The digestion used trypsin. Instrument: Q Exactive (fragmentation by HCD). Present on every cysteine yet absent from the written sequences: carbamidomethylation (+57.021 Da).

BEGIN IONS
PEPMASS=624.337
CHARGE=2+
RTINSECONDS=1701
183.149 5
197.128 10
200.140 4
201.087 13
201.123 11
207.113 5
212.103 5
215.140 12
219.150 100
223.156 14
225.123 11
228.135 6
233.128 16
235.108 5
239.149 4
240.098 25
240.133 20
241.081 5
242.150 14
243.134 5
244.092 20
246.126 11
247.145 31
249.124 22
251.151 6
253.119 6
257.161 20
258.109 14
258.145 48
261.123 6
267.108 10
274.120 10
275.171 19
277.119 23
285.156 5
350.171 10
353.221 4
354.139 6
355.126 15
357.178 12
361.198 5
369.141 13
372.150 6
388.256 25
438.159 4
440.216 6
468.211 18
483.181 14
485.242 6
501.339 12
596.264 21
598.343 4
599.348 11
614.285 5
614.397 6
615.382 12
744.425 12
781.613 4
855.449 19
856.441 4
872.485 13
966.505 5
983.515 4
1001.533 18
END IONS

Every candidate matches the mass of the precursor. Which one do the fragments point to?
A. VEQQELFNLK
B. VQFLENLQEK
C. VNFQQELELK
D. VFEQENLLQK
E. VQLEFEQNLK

Option D. b and y ions matched in the spectrum: 3 for A, 1 for B, 0 for C, 8 for D and 1 for E.

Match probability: 0.99
Ions assigned:
219.150	a2
258.145	y2-NH3
247.145	b2
388.256	y3
257.161	y2-H2O
275.171	y2
855.449	y7-NH3
1001.533	y8
872.485	y7
615.382	y5
357.178	int. ENL
744.425	y6
501.339	y4
372.150	int. QEN
354.139	int. QEN-H2O
983.515	y8-H2O